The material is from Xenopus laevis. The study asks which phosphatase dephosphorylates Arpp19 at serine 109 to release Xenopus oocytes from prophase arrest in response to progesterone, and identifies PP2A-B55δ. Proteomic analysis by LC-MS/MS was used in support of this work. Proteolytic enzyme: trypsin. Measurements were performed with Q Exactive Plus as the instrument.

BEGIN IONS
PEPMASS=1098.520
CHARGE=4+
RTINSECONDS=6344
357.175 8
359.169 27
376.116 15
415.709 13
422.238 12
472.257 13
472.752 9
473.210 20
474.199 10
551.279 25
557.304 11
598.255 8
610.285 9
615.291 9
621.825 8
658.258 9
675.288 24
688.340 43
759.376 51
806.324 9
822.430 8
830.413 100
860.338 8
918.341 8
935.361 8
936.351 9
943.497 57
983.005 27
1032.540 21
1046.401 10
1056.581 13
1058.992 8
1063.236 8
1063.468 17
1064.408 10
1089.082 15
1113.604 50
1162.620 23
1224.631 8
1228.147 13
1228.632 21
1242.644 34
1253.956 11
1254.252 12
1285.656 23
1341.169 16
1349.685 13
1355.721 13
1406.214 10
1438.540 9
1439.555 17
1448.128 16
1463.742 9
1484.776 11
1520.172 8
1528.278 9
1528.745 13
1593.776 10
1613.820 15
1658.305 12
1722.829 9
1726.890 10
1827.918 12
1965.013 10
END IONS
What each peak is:
- y3 +QFK, 422.24
- y4 +E, 551.28
- y5 +H, 688.34
- y6 +A, 759.38
- y7 +A, 830.41
- y7 2+, 415.71
- y8 +I, 943.50
- y8 2+, 472.26
- y9 +L, 1056.58
- y10 +G, 1113.60
- y10 2+, 557.30
- y11 +E, 1242.64
- y11 2+, 621.83
- y12 +I, 1355.72
- y13 +E, 1484.78
- y14 +E, 1613.82
- y15 +I, 1726.89
- y16 +T, 1827.92
- y17 +H, 1965.01
- y17 2+, 983.01
- y18 2+ +V, 1032.54
- y19 2+ +I, 1089.08
- y20 2+ +F, 1162.62
- y21 2+ +M, 1228.15
- y22 2+ +D, 1285.66
- y23 2+ +Q, 1349.69
- y24 2+ +L, 1406.21
- y25 2+ +D, 1463.74
- y26 2+ +E, 1528.28
- y27 2+ +M, 1593.78
- b6, 615.29
- y11-H2O, 1224.63
- y23-NH3 2+, 1341.17
- b6-NH3, 598.26
- internal DLQ, 357.18
- internal PFN, 359.17
- internal MED, 376.12
- internal PFNN, 473.21
- internal PFNNWM[+15.9949], 806.32
Matches:
#1 AAPFNNWM[+15.9949]EGAMEDLQDMFIVHTIEEIEGLIAAHEQFK (confidence 85%)
#2 AAPFNNWMEGAM[+15.9949]EDLQDMFIVHTIEEIEGLIAAHEQFK (confidence 10%)
Localization is not certain.
Calculated mass: 4390.0385 Da
Matched intensity: 74%